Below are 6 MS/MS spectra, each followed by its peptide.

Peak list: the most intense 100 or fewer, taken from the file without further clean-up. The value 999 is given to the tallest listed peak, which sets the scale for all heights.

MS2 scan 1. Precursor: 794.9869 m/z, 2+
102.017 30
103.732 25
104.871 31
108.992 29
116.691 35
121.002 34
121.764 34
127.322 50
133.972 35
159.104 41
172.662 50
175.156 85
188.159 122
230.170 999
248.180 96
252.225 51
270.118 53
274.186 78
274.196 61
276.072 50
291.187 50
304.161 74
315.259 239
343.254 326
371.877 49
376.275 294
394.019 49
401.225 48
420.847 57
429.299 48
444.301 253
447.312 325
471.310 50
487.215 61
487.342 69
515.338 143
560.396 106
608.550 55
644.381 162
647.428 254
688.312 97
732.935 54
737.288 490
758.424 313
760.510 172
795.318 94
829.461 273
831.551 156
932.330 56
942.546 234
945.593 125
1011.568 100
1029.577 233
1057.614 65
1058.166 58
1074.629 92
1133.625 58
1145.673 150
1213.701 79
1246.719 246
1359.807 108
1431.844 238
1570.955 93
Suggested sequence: [TMT6plex]-LTAENALSLAK[TMT6plex]
Probability correct: 99%
Alternatives: -
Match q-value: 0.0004
Stretches of unproven order: none
Fragment assignments:
230.170 → tag ion
315.259 → a1
343.254 → b1
376.275 → y1
429.299 → y2-H2O
444.301 → b2
447.312 → y2
487.342 → a3
515.338 → b3
560.396 → y3
644.381 → b4
647.428 → y4
758.424 → b5
760.510 → y5
829.461 → b6
831.551 → y6
942.546 → b7
945.593 → y7
1011.568 → b8-H2O
1029.577 → b8
1057.614 → y8-NH3
1074.629 → y8
1145.673 → y9
1213.701 → b10
1246.719 → y10

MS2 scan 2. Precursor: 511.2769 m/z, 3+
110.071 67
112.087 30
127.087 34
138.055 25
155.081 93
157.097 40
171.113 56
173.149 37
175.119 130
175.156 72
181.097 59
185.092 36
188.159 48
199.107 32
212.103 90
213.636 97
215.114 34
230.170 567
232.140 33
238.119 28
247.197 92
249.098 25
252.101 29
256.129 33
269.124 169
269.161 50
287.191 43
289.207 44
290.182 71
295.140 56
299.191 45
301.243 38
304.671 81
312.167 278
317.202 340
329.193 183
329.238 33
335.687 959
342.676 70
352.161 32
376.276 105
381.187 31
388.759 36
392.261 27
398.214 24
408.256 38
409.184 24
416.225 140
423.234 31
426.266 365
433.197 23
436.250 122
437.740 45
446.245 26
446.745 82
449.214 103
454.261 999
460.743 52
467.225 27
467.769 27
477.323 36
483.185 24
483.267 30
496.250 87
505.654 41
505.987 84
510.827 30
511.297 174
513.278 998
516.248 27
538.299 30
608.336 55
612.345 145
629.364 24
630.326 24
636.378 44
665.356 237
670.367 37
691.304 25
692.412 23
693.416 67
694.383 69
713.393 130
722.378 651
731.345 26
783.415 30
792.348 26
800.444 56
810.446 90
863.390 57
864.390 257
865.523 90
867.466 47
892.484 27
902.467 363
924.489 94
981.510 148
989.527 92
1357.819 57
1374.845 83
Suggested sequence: [TMT6plex]-SHPGGGPTVPSPGR
Probability correct: 99%
Alternatives: -
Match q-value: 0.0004
Stretches of unproven order: none
Fragment assignments:
110.071 → H immonium
112.087 → R-NH3 immonium
127.087 → int PG-CO
155.081 → int PG
157.097 → int PS-CO
171.113 → int PT-CO
175.119 → y1
181.097 → int PT-H2O
185.092 → int PS
199.107 → int PT
212.103 → int PGG
215.114 → y2-NH3
230.170 → tag ion
232.140 → y2
238.119 → int GPT-H2O
256.129 → int GPT
269.124 → int PGGG
289.207 → a1
304.671 → b4++
312.167 → y3-NH3
317.202 → b1
329.193 → y3
398.214 → y4-H2O
416.225 → y4
426.266 → a2
436.250 → b2-H2O
454.261 → b2
460.743 → b8++
467.225 → int PGGGPT
496.250 → y5-NH3
513.278 → y5
608.336 → b4
612.345 → y6
665.356 → b5
694.383 → a6
713.393 → y7
722.378 → b6
810.446 → y8
867.466 → y9
902.467 → b8-H2O
924.489 → y10
981.510 → y11

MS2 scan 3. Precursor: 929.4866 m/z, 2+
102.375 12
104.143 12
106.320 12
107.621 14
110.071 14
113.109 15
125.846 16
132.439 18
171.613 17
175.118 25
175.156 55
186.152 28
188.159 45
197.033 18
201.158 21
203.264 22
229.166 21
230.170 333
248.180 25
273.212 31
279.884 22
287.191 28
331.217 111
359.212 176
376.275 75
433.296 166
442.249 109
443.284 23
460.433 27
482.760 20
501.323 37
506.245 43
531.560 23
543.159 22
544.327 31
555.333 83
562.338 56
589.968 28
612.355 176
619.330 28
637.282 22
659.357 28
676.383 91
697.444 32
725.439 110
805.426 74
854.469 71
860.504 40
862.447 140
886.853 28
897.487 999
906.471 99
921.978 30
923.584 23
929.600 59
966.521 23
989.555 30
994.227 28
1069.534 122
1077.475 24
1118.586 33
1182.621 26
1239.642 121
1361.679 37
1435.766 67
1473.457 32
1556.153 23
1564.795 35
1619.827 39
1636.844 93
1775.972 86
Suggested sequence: [TMT6plex]-EM[Oxidation]LGLYTENEGK[TMT6plex]
Probability correct: 99%
Alternatives: -
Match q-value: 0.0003
Stretches of unproven order: none
Fragment assignments:
230.170 → tag ion
331.217 → a1
359.212 → b1
376.275 → y1
433.296 → y2
442.249 → b2-CH4SO
506.245 → b2
544.327 → y3-H2O
555.333 → b3-CH4SO
562.338 → y3
612.355 → b4-CH4SO
619.330 → b3
659.357 → y4-NH3
676.383 → y4
725.439 → b5-CH4SO
805.426 → y5
897.487 → precursor-CH4SO++
906.471 → y6
989.555 → b7-CH4SO
1069.534 → y7
1118.586 → b8-CH4SO
1182.621 → y8
1239.642 → y9
1361.679 → b10-CH4SO
1435.766 → y11-CH4SO

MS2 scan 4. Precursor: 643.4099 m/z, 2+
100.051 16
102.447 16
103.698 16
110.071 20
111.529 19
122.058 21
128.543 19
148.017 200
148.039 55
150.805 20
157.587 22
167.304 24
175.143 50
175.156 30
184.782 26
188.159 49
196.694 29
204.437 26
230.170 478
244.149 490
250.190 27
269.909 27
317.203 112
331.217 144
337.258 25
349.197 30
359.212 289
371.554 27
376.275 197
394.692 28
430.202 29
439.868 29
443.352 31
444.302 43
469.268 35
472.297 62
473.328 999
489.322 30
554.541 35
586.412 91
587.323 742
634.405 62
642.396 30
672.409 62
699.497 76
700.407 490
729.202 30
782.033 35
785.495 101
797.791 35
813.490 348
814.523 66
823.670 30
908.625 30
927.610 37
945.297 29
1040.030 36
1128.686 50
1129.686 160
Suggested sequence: [TMT6plex]-EIDLIPK[TMT6plex]
Probability correct: 99%
Alternatives: -
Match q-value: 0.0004
Stretches of unproven order: none
Fragment assignments:
230.170 → tag ion
331.217 → a1
359.212 → b1
376.275 → y1
444.302 → a2
472.297 → b2
473.328 → y2
586.412 → y3
587.323 → b3
634.405 → precursor-H2O++
672.409 → a4
699.497 → y4
700.407 → b4
785.495 → a5
813.490 → b5
814.523 → y5
927.610 → y6

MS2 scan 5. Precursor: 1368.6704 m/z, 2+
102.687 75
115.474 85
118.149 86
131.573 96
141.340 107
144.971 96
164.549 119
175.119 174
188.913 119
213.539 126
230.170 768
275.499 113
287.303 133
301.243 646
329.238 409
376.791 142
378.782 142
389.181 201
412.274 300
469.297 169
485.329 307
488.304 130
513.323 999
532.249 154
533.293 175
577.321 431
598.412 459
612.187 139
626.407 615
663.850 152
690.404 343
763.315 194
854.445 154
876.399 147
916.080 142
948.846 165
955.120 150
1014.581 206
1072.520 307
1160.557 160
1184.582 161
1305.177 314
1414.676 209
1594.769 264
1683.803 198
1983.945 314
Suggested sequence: [TMT6plex]-VM[Oxidation]TIPYQPM[Oxidation]PASSPVIC[Carbamidomethyl]AGGQDR
Probability correct: 90%
Alternatives: -
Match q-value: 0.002
Stretches of unproven order: M2-T3, P5-M9, P10-S13, P14-V15, C17-A18, G19-D22
Fragment assignments:
175.119 → y1
230.170 → tag ion
301.243 → a1
329.238 → b1
389.181 → int PYQ
412.274 → b2-CH4SO
513.323 → b3-CH4SO
532.249 → y5
577.321 → b3
626.407 → b4-CH4SO
690.404 → b4
763.315 → y7
876.399 → y8
1014.581 → b7-CH4SO
1072.520 → y10
1414.676 → y14
1594.769 → y16-CH4SO

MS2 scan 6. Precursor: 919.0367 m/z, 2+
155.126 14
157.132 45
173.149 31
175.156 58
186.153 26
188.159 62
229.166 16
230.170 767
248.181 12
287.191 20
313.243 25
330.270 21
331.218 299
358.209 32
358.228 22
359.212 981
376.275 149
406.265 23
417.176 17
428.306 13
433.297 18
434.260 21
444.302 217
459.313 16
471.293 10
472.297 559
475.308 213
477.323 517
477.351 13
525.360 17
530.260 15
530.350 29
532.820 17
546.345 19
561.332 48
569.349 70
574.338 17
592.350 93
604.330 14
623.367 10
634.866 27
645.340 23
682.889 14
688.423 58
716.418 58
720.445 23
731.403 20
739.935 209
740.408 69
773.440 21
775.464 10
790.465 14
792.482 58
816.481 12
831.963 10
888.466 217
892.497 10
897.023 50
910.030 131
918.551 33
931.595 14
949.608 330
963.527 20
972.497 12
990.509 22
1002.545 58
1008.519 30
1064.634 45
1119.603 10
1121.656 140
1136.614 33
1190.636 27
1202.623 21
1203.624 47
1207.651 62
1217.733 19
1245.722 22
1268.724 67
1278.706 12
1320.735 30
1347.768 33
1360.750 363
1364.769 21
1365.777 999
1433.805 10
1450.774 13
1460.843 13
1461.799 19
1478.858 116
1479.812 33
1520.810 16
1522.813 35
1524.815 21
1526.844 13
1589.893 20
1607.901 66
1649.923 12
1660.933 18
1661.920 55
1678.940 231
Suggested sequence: [TMT6plex]-ELPFGDK[TMT6plex]DTK[TMT6plex]
Probability correct: 99%
Alternatives: -
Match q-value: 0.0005
Stretches of unproven order: none
Fragment assignments:
230.170 → tag ion
331.218 → a1
358.209 → int LPF
359.212 → b1
376.275 → y1
417.176 → int PFGD
444.302 → a2
459.313 → y2-H2O
472.297 → b2
477.323 → y2
532.820 → y5++
561.332 → y6++
569.349 → b3
574.338 → y3-H2O
592.350 → y3
623.367 → b7++
634.866 → y7++
645.340 → int GDK[TMT6plex]D
688.423 → a4
716.418 → b4
731.403 → b9++
739.935 → y9++
773.440 → b5
888.466 → b6
910.030 → precursor-H2O++
931.595 → y4-H2O
949.608 → y4
1064.634 → y5
1121.656 → y6
1217.733 → a7
1245.722 → b7
1268.724 → y7
1347.768 → y8-H2O
1360.750 → b8
1365.777 → y8
1433.805 → a9
1460.843 → y9-H2O
1461.799 → b9
1478.858 → y9

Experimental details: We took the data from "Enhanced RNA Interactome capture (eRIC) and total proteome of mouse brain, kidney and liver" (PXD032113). The sample was prepared from Mus musculus. Ex vivo enhanced RNA interactome capture (eRIC) was used to define the RNA-bound proteomes of mouse brain, kidney and liver, comparing UV-crosslinked organ cryosections with non-crosslinked controls and with the total proteome input. Protein cleavage by trypsin. Acquisition was done on Orbitrap Fusion Lumos.